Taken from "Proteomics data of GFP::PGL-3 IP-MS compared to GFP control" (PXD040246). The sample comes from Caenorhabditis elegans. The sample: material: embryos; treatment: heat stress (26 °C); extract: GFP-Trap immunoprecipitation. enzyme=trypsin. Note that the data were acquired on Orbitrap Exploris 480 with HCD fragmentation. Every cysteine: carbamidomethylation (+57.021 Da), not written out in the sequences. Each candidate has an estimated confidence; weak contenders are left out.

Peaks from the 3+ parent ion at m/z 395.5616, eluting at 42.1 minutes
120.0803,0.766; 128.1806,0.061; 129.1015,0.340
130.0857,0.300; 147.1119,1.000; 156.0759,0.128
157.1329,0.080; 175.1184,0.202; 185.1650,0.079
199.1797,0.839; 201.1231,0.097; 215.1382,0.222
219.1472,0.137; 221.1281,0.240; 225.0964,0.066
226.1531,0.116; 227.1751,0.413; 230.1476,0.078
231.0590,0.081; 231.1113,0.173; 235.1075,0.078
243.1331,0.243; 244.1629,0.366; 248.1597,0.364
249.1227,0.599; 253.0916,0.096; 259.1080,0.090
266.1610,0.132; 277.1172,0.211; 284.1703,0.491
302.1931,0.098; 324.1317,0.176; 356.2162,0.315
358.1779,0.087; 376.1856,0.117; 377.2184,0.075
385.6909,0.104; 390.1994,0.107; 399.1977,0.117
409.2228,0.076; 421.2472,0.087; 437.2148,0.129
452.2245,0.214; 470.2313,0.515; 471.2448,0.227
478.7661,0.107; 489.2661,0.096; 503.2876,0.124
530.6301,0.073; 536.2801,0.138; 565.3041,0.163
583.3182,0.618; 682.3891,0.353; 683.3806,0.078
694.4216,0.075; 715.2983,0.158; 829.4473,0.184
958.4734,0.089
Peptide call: LIEFVLADHK
Assignment confidence: 0.99
Mods: none; Monoisotopic mass: 1183.6601 Da; Matched intensity: 72%; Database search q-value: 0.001; Residues the ladder does not order: none
Assignments:
120.0803,0.766 [immonium F]; 128.1806,0.061 [?]; 129.1015,0.340 [y1-18]
130.0857,0.300 [y1-17]; 147.1119,1.000 [y1]; 156.0759,0.128 [?]
157.1329,0.080 [?]; 175.1184,0.202 [?]; 185.1650,0.079 [?]
199.1797,0.839 [a2]; 201.1231,0.097 [?]; 215.1382,0.222 [internal IE-28]
219.1472,0.137 [?]; 221.1281,0.240 [?]; 225.0964,0.066 [internal DH-28]
226.1531,0.116 [?]; 227.1751,0.413 [b2]; 230.1476,0.078 [?]
231.0590,0.081 [?]; 231.1113,0.173 [?]; 235.1075,0.078 [?]
243.1331,0.243 [internal IE]; 244.1629,0.366 [?]; 248.1597,0.364 [?]
249.1227,0.599 [internal EF-28]; 253.0916,0.096 [internal DH]; 259.1080,0.090 [internal EF-18]
266.1610,0.132 [y2-18]; 277.1172,0.211 [internal EF]; 284.1703,0.491 [y2]
302.1931,0.098 [?]; 324.1317,0.176 [internal ADH]; 356.2162,0.315 [b3]
358.1779,0.087 [?]; 376.1856,0.117 [internal EFV]; 377.2184,0.075 [?]
385.6909,0.104 [?]; 390.1994,0.107 [internal IEF]; 399.1977,0.117 [y3]
409.2228,0.076 [?]; 421.2472,0.087 [?]; 437.2148,0.129 [internal LADH]
452.2245,0.214 [y4-18]; 470.2313,0.515 [y4]; 471.2448,0.227 [y8-17^2]
478.7661,0.107 [?]; 489.2661,0.096 [internal IEFV]; 503.2876,0.124 [b4]
530.6301,0.073 [?]; 536.2801,0.138 [?]; 565.3041,0.163 [y5-18]
583.3182,0.618 [y5]; 682.3891,0.353 [y6]; 683.3806,0.078 [?]
694.4216,0.075 [?]; 715.2983,0.158 [?]; 829.4473,0.184 [y7]
958.4734,0.089 [?]